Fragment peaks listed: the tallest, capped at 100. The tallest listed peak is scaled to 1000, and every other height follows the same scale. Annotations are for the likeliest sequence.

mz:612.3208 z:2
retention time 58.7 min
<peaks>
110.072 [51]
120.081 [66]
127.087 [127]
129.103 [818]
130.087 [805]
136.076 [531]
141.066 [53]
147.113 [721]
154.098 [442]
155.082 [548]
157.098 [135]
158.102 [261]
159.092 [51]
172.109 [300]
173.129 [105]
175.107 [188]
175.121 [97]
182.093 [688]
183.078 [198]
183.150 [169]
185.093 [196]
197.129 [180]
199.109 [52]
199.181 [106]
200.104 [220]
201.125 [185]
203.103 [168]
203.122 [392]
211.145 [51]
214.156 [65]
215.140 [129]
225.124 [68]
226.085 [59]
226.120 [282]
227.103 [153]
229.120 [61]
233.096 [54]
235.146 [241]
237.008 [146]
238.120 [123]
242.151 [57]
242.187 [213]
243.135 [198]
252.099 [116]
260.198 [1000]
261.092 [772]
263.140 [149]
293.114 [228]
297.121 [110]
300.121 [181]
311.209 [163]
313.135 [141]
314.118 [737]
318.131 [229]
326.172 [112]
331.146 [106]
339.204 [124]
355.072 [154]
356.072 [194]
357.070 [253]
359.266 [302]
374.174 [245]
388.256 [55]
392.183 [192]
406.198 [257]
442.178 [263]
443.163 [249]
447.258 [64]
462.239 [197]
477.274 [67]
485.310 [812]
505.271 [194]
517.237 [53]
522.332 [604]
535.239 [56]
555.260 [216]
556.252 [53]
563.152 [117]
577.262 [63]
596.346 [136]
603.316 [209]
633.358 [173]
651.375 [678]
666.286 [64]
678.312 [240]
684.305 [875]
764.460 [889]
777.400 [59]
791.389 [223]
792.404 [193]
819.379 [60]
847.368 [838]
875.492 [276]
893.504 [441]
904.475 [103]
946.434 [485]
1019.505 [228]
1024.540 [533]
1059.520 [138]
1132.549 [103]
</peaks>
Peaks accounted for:
- 147.113: y1 +K
- 260.198: y2 +L
- 359.266: y3 +V
- 522.332: y4 +Y
- 651.375: y5 +E
- 764.460: y6 +L
- 893.504: y7 +E
- 447.258: y7^2
- 1024.540: y8 +M
- 200.104: b2 +QA
- 331.146: b3 +M
- 129.103: y1-18
- 130.087: y1-17
- 242.187: y2-18
- 633.358: y5-18
- 875.492: y7-18
- 182.093: b2-18
- 183.078: b2-17
- 313.135: b3-18
- 314.118: b3-17
- 442.178: b4-18
- 443.163: b4-17
- 555.260: b5-18
- 556.252: b5-17
- 684.305: b6-18
- 847.368: b7-18
- 946.434: b8-18
- 1059.520: b9-18
- 172.109: a2
- 603.316: p-18^2
- 215.140: internal EL-28
- 225.124: internal EL-18
- 233.096: internal ME-28
- 235.146: internal YV-28
- 243.135: internal EL
- 261.092: internal ME
- 263.140: internal YV
- 293.114: internal EY
- 374.174: internal MEL
- 392.183: internal EYV
- 406.198: internal LEY
- 505.271: internal LEYV
- 535.239: internal ELEY
- 136.076: Imm-Y
Likeliest peptide: QAMELEYVLK [99%]
Monoisotopic mass: 1222.6268 Da
Precursor mass error: +0.2 ppm
Cleavages seen: 8 of 9
Protein match: Medium-chain acyl-CoA ligase ACSF2, mitochondrial (ACSF2, Q96CM8)
Protein positions: 159-168
Protein's organism: Homo sapiens
Precursor neutral mass: 1222.627 Da
Residues the ladder does not order: Q1-A2

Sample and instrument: Species sampled: Homo sapiens. Fragmentation: HCD.